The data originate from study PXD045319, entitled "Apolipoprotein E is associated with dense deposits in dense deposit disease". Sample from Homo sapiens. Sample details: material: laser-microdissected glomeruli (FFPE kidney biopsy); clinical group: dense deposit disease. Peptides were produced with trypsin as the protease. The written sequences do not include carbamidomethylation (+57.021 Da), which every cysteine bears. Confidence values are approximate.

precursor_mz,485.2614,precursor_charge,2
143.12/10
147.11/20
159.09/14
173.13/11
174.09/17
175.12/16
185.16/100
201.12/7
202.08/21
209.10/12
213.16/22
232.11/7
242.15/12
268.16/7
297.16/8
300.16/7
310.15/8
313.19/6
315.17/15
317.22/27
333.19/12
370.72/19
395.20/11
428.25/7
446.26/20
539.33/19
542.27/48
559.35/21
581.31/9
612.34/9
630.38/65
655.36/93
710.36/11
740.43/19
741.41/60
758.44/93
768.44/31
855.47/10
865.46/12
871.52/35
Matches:
* NSILFYGR: 0.99
Chemical formula: C45H68N12O12 | Backbone bonds with an ion: 6 of 7 | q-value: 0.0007 | Measured neutral mass: 968.508 Da | Order not fixed by the main ion series: Y6-G7
Annotated peaks: a2 174.09, y1 175.12, b2 202.08, b3-H2O 297.16, b3 315.17, y3 395.20, b4 428.25, y4 542.27, y5 655.36, y6 768.44, y7 855.47